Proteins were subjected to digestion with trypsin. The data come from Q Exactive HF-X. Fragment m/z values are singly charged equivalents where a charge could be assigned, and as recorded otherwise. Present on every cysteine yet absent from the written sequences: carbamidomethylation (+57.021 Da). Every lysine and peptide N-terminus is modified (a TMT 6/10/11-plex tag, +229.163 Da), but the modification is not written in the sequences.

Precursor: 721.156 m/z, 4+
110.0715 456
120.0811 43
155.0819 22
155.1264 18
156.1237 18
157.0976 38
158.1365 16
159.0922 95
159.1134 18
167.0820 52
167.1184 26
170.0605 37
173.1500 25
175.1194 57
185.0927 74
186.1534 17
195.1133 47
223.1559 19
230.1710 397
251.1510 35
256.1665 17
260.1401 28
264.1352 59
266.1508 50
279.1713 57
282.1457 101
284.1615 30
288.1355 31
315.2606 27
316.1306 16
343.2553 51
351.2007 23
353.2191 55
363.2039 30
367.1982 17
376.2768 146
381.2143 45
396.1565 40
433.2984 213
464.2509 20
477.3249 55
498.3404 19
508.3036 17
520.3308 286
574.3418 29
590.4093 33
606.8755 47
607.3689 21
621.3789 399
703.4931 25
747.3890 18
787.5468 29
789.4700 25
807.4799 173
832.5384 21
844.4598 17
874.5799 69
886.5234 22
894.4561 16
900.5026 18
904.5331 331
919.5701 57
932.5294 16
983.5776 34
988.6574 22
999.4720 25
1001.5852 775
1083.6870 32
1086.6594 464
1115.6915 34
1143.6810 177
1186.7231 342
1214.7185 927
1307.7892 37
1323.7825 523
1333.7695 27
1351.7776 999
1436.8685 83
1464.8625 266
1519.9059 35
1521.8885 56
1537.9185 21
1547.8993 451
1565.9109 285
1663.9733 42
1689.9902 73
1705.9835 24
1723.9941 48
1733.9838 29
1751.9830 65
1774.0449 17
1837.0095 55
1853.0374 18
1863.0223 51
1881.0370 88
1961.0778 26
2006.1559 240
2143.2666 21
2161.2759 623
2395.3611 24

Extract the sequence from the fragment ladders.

The precursor ion at m/z 721.156 carries charge 4+, so its neutral mass is 2880.595 Da.

y series, read from the C-terminus, starting from water plus a proton (19.018):
y1 376.2768: +357.2590 = K(+229.16)
y2 433.2984: +57.0216 = G
y3 520.3308: +87.0324 = S
y4 621.3789: +101.0481 = T
y6 807.4799: +186.1010 = a gap that may be S + V (this step gives no order)
y7 904.5331: +97.0532 = P
y8 1001.5852: +97.0521 = P
MH+ - last y ion: 1880.02 = a gap that this step does not resolve

Series: b; read from: N-terminus; start: a proton (1.007):
b1 343.2553: +342.2480 = L/I with the terminal +229.16
b3 787.5468: +444.2915 = a gap that may be K(+229.16) + S (this step gives no order)
b4 874.5799: +87.0331 = S
b6 1086.6594: +212.0795 = a gap that may be D + P (this step gives no order)
b7 1143.6810: +57.0216 = G
b8 1214.7185: +71.0375 = A
b9 1351.7776: +137.0591 = H
b10 1464.8625: +113.0849 = L/I
b11 1565.9109: +101.0484 = T
b12 1751.9830: +186.0721 = W
b13 1881.0370: +129.0540 = E

Partial sequence: L[gap 444.2915]S[gap 212.0795]GAHLTWEPP[gap 186.1010]TSGK. Any L could be I.

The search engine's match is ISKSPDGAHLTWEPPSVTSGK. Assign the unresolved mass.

444.2915 = SK(tmt) (calculated 444.290)
212.0795 = PD (calculated 212.080)
186.1010 = SV (calculated 186.100)
Whole peptide: calculated 2880.595 Da, measured 2880.595.

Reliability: 0.99
Annotated peaks:
mz,ion
1351.7776,b9
1214.7185,b8
1001.5852,y8
1323.7825,a9
1086.6594,b6
110.0715,immonium H
1547.8993,b11-18
621.3789,y4
230.1710,intact tag
1186.7231,a8
904.5331,y7
520.3308,y3
1565.9109,b11
1464.8625,b10
433.2984,y2
1143.6810,b7
807.4799,y6
376.2768,y1
282.1457,internal-PPS
159.0922,immonium W
1881.0370,b13
1436.8685,a10
185.0927,internal-SP
874.5799,b4
1751.9830,b12
264.1352,internal-PPS-18
167.0820,internal-SP-18
1863.0223,b13-18
343.2553,b1
266.1508,internal-PSV-18
1723.9941,a12
195.1133,internal-PP
381.2143,internal-PPSV
157.0976,internal-SP-28
251.1510,internal-HL
1115.6915,a7
983.5776,y8-18
288.1355,internal-TW
284.1615,internal-PSV
1733.9838,b12-18
787.5468,b3
260.1401,internal-TW-28
315.2606,a1
1333.7695,b9-18
167.1184,internal-PP-28
789.4700,y6-18
886.5234,y7-18
1537.9185,a11
223.1559,internal-HL-28
1853.0374,a13
316.1306,internal-WE